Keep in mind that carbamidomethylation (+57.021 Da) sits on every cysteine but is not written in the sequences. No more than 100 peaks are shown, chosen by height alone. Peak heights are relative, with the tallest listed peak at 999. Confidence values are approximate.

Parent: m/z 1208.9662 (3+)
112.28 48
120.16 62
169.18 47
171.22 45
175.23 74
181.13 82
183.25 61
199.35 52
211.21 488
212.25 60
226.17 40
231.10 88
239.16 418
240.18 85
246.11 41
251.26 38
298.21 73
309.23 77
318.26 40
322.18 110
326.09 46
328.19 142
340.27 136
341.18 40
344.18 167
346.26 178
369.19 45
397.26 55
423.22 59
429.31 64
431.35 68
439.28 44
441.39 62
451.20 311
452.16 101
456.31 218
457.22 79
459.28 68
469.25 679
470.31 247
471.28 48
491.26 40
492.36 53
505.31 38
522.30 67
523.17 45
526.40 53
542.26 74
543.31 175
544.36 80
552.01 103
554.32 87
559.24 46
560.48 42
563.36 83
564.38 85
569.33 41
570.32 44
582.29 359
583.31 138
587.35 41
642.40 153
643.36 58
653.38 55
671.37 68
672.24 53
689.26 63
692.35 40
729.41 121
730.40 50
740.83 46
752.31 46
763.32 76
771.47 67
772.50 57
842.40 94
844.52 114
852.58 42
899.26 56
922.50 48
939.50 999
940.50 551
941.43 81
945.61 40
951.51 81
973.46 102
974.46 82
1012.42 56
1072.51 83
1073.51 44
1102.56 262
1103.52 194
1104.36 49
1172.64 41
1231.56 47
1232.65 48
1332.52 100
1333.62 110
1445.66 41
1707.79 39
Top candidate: (+26)-IVTEIFDEVAEAHLIQPTFITEYPAEVSPLAR
Estimated confidence: 90%
Modifications: an acetaldehyde adduct on the N-terminus
Monoisotopic mass: 3623.8763 Da
Cleavages seen: 21 of 31
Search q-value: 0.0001
Fragment ions: 175.23 (y_1 +R), 246.11 (y_2 +A), 456.31 (y_4 +PL), 543.31 (y_5 +S), 642.40 (y_6 +V), 771.47 (y_7 +E), 842.40 (y_8 +A), 939.50 (y_9 +P), 1102.56 (y_10 +Y), 552.01 (y_10(2+)), 1231.56 (y_11 +E), 1332.52 (y_12 +T), 1445.66 (y_13 +I), 239.16 (b_2 +(+26)-IV), 340.27 (b_3 +T), 469.25 (b_4 +E), 582.29 (b_5 +I), 729.41 (b_6 +F), 844.52 (b_7 +D), 973.46 (b_8 +E), 1072.51 (b_9 +V), 740.83 (b_13(2+)), 439.28 (y_4-17), 922.50 (y_9-17), 1232.65 (y_22-18(2+)), 322.18 (b_3-18), 451.20 (b_4-18), 564.38 (b_5-18), 211.21 (a_2), 554.32 (a_5), 120.16 (Imm-F), 452.16 (b_4-18 13C), 457.22 (y_4 13C), 470.31 (b_4 13C), 544.36 (y_5 13C), 583.31 (b_5 13C), 643.36 (y_6 13C), 730.40 (b_6 13C), 940.50 (y_9 13C), 1073.51 (b_9 13C), 1103.52 (y_10 13C)

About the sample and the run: Experimental condition: organism: Salmonella enterica serovar Typhimurium; material: cells; medium: M9CA medium with glucose. Peptides were generated by digestion with trypsin. The instrument used was Orbitrap Fusion Lumos. Fragment m/z values are accurate only to about 0.5.